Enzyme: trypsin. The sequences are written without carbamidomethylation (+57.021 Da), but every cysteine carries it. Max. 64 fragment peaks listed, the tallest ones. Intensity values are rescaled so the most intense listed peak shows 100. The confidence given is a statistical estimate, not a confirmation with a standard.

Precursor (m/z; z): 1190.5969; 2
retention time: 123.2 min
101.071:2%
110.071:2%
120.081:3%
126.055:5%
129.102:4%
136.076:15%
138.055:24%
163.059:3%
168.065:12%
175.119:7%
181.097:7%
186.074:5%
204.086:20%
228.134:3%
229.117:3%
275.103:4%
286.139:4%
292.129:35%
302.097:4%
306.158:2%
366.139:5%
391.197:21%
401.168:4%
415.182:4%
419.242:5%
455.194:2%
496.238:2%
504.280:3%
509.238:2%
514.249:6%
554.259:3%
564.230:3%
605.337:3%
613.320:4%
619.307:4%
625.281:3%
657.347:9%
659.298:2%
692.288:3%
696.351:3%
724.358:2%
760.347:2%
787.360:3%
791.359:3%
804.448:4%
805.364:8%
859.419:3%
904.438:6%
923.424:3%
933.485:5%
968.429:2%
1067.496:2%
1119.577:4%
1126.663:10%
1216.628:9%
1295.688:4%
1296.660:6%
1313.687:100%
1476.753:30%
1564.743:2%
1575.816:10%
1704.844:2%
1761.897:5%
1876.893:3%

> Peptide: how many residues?
Number of residues: 21.

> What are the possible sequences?
#1 YQVLDGEVYPPSVEQASVLMR (secure)

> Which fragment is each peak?
| m/z | ion |
|---|---|
| 175.119 | y1 |
| 306.158 | y2 |
| 419.242 | y3 |
| 605.337 | y5 |
| 804.448 | y7 |
| 933.485 | y8 |
| 1119.577 | y10 |
| 1216.628 | y11 |
| 1313.687 | y12 |
| 657.347 | y12^2 |
| 1476.753 | y13 |
| 1575.816 | y14 |
| 1761.897 | y16 |
| 1876.893 | y17 |
| 292.129 | b2 |
| 391.197 | b3 |
| 504.280 | b4 |
| 619.307 | b5 |
| 805.364 | b7 |
| 904.438 | b8 |
| 1067.496 | b9 |
| 1295.688 | y12-H2O |
| 1296.660 | y12-NH3 |
| 275.103 | b2-NH3 |
| 659.298 | b6-NH3 |
| 787.360 | b7-H2O |
| 228.134 | internal QV |
| 229.117 | internal LD |
| 286.139 | internal LDG |
| 302.097 | internal DGE |
| 401.168 | internal DGEV |
| 415.182 | internal LDGE |
| 101.071 | immonium Q |
| 136.076 | immonium Y |

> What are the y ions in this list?
y1, y2, y3, y5, y7, y8, y10, y11, y12, y13, y14, y16 and y17.

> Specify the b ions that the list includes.
b2, b3, b4, b5, b7, b8 and b9.